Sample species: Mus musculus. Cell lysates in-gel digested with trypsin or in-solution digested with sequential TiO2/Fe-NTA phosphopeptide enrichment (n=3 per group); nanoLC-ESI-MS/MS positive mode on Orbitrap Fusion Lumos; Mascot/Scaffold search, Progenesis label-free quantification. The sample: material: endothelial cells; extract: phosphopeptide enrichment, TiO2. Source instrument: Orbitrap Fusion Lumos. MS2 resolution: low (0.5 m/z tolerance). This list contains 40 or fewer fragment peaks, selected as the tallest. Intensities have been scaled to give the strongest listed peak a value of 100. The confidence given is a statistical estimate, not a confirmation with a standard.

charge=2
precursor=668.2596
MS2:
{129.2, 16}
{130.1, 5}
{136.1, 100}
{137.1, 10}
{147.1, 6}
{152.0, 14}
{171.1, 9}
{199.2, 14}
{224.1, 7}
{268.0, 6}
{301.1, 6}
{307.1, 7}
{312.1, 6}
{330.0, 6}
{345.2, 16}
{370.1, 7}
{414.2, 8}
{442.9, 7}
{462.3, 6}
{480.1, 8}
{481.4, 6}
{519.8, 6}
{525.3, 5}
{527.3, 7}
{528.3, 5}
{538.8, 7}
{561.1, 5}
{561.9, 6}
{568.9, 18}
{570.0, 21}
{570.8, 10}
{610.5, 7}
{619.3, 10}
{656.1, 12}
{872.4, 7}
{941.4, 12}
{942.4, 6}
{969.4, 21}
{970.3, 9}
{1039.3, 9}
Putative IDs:
* TPS(ph)SEEIS(ph)PTK | highly likely
* T(ph)PSSEEIS(ph)PTK | less likely
* TPSS(ph)EEIS(ph)PTK | less likely
The site of the modification is ambiguous.
Mods: phosphorylation on S3 and phosphorylation on S8 | Explained intensity: 28% | Bonds covered: 3 of 10 | Protein's organism: Mus musculus | Measured neutral mass: 1334.505 Da | Stretches of unproven order: T1-P2, S3-S8, P9-T10
Labelled peaks, taking the likeliest candidate: y1-H2O = 129.2 | y1 = 147.1 | a2 = 171.1 | b2 = 199.2 | b3-H3PO4 = 268.0 | y3 = 345.2 | y4-H3PO4 = 414.2 | y5-H3PO4 = 527.3 | y10-H3PO4++ = 568.9 | parent-H3PO4++ = 619.3 | y8-H3PO4 = 872.4 | y9-H3PO4 = 1039.3